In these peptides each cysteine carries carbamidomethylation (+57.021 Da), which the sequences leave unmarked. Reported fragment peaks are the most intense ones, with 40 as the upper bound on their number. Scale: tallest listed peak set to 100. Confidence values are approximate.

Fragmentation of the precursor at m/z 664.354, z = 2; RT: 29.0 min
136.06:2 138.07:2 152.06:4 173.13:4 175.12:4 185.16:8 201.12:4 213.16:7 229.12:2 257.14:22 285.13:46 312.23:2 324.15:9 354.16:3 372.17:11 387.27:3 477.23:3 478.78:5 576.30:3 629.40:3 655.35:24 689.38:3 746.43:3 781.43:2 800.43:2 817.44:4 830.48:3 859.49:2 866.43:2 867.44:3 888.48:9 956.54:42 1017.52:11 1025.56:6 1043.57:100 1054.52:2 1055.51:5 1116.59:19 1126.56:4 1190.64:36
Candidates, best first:
1. HFSPTEIEIVR: 99%
Elemental formula: C60H94N16O18
Calculated monoisotopic mass: 1326.6932 Da
Intensity explained: 75%
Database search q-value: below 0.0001
From protein: MerR family regulatory protein (FEAC_03430, A0A0D8FXU3)
Taxon: Ferrimicrobium acidiphilum
Measured neutral mass: 1326.693 Da
Matched peaks:
1043.57 → y9
285.13 → b2
956.54 → y8
1190.64 → y10
655.35 → precursor-H2O²⁺
257.14 → a2
372.17 → b3
185.16 → int. IV-CO
213.16 → int. IV
1025.56 → y9-H2O
478.78 → y8²⁺
175.12 → y1
354.16 → b3-H2O
387.27 → y3
629.40 → y5
1054.52 → b9
859.49 → y7

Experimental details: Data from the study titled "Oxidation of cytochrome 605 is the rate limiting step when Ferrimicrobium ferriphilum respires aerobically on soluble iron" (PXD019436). Sample organism: Ferrimicrobium acidiphilum DSM 19497. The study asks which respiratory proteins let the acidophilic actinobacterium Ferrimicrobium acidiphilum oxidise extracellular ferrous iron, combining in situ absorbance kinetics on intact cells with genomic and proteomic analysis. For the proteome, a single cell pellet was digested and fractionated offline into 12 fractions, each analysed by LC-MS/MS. The sample: strain: DSM 19497; material: cells. Cleaved with trypsin. The measurements used Orbitrap Fusion as the mass spectrometer and HCD for fragmentation.